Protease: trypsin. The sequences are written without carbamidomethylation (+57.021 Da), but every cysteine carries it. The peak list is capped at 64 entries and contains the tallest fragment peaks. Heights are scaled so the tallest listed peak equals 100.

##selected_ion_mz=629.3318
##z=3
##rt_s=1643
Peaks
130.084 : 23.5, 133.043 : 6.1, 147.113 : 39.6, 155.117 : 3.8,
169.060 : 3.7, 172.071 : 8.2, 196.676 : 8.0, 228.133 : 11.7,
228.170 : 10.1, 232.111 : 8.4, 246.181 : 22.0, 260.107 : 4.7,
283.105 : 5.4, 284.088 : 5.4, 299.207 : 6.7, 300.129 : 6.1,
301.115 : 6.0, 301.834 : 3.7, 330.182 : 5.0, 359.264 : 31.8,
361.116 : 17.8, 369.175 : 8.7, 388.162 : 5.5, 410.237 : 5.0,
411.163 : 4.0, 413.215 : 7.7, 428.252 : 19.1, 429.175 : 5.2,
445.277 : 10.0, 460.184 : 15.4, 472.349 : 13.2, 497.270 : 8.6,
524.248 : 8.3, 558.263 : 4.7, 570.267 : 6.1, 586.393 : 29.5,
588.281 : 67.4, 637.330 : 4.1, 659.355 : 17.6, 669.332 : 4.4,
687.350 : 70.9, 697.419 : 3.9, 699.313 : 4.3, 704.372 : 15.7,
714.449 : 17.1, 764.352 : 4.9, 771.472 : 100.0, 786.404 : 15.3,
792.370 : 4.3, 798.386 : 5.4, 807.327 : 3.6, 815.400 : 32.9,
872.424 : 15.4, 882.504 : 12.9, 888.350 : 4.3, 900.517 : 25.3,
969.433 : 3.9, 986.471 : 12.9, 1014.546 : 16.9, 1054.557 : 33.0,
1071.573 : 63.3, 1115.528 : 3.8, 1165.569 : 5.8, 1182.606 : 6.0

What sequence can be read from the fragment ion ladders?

The precursor at m/z 629.3318 with charge 3+ has a neutral mass of 1884.974 Da.

y series, C-terminal end first, starting from the mass of water plus a proton (19.018):
y1 147.113: +128.095 = K
y2 246.181: +99.068 = V
y3 359.264: +113.083 = L/I
y4 472.349: +113.085 = L/I
y5 586.393: +114.044 = N
y6 714.449: +128.056 = Q
y7 771.472: +57.023 = G
y8 900.517: +129.045 = E
y9 1014.546: +114.029 = N
y10 1071.573: +57.027 = G
Beyond the last y ion, up to the whole peptide (MH+): 814.41 = a stretch of undetermined residues

b ions in order from the N-terminus, measured from a proton (1.007):
b2 228.170: +227.163 = a gap that could be K + V
b3 299.207: +71.037 = A
b4 428.252: +129.045 = E
b5 588.281: +160.029 = C(+57.02)
b6 687.350: +99.069 = V
b7 815.400: +128.050 = Q
b8 872.424: +57.024 = G
b9 986.471: +114.047 = N
b10 1115.528: +129.057 = E

These singly charged ions give only part of the sequence: [227.163]AECVQGNEGQNLLVK. Leu and Ile weigh the same, so both are written L.

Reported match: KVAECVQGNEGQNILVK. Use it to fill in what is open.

Gap 227.163 -> KV (227.163)
Whole peptide: calculated 1884.973 Da, measured 1884.974.

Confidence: high
Matched peaks: 147.113 (y1) | 246.181 (y2) | 359.264 (y3) | 472.349 (y4) | 586.393 (y5) | 714.449 (y6) | 771.472 (y7) | 900.517 (y8) | 1014.546 (y9) | 1071.573 (y10) | 228.170 (b2) | 299.207 (b3) | 428.252 (b4) | 588.281 (b5) | 687.350 (b6) | 815.400 (b7) | 872.424 (b8) | 986.471 (b9) | 1115.528 (b10) | 558.263 (b10 2+) | 130.084 (y1-NH3) | 697.419 (y6-NH3) | 882.504 (y8-H2O) | 1054.557 (y10-NH3) | 1182.606 (y11-NH3) | 410.237 (b4-H2O) | 570.267 (b5-H2O) | 669.332 (b6-H2O) | 798.386 (b7-NH3) | 969.433 (b9-NH3) | 699.313 (b13-NH3 2+) | 659.355 (a6) | 172.071 (int. GN) | 228.133 (int. VQ) | 232.111 (int. CV-CO) | 260.107 (int. CV) | 283.105 (int. GNE-H2O) | 300.129 (int. QGN) | 301.115 (int. GNE) | 361.116 (int. AEC) | 388.162 (int. CVQ) | 413.215 (int. GQNI) | 429.175 (int. QGNE) | 460.184 (int. VAEC) | 133.043 (imm C(cam))